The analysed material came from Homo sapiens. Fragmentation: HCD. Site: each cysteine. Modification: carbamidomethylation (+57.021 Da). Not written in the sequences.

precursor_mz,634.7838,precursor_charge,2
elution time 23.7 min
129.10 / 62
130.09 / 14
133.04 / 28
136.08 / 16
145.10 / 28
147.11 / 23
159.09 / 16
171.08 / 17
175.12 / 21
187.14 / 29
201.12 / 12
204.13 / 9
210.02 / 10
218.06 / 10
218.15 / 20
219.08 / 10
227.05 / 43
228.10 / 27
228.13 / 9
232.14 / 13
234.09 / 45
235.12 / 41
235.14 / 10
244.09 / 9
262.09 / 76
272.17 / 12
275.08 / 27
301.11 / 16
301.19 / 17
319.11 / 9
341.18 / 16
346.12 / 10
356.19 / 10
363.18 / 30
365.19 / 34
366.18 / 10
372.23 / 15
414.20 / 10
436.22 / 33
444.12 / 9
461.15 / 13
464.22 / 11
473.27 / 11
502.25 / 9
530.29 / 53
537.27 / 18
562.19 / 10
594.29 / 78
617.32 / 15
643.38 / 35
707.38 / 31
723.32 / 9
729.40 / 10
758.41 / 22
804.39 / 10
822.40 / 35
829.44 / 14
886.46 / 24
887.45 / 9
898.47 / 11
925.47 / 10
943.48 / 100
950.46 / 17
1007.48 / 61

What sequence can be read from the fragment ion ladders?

The uncharged mass of the precursor at m/z 634.7838 (2+) is 1267.553 Da.

Reading from the C-terminal end, the y series starts at water plus a proton (19.018):
y1 147.11: +128.09 = K
y2 218.15: +71.04 = A
y3 365.19: +147.04 = M(+15.99)
y4 436.22: +71.03 = A
y5 537.27: +101.05 = T
y6 594.29: +57.02 = G
y7 707.38: +113.09 = L/I
y8 822.40: +115.02 = D
y ion 950.46: +128.06 = maybe Q, or A + G; order not shown
y ion 1007.48: +57.02 = G
Whole peptide (MH+) minus the last y ion: 261.08 = maybe C(+57.02) + T, or M(+15.99) + N; order not shown

With a proton (1.007) as the starting point, the b ladder from the N-terminus reads:
b2 262.09: +261.08 = maybe C(+57.02) + T, or M(+15.99) + N; order not shown
b3 319.11: +57.02 = G
b ion 562.19: +243.08 = maybe D + Q, or E + N; order not shown

From these steps alone: [gap 261.08]G[gap 128.06]DLGTAM[Oxidation]AK. Read L as L or I.

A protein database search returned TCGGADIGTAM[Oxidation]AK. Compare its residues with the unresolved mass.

TC[Carbamidomethyl] weighs 261.078, for the gap of 261.08.
GA weighs 128.059, for the gap of 128.06.
Peptide mass: 1267.554 Da (calculated).

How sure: 99%
Matched peaks:
y(1)+ +K 147.11
y(2)+ +A 218.15
y(3)+ +M[Oxidation] 365.19
y(4)+ +A 436.22
y(5)+ +T 537.27
y(6)+ +G 594.29
y(7)+ +I 707.38
y(8)+ +D 822.40
y(10)+ +GA 950.46
y(11)+ +G 1007.48
b(2)+ +TC 262.09
b(3)+ +G 319.11
b(6)+ +GAD 562.19
y(1)-H2O+ 129.10
y(1)-NH3+ 130.09
y(2)-NH3+ 201.12
y(3)-CH4SO+ 301.19
y(4)-CH4SO+ 372.23
y(5)-CH4SO+ 473.27
y(6)-CH4SO+ 530.29
y(7)-CH4SO+ 643.38
y(8)-CH4SO+ 758.41
y(8)-H2O+ 804.39
y(9)-CH4SO+ 829.44
y(10)-CH4SO+ 886.46
y(11)-CH4SO+ 943.48
a(2)+ 234.09
internal GAD 244.09
internal CGG 275.08
internal GGAD 301.11
internal CGGA 346.12
Imm-C(cam) 133.04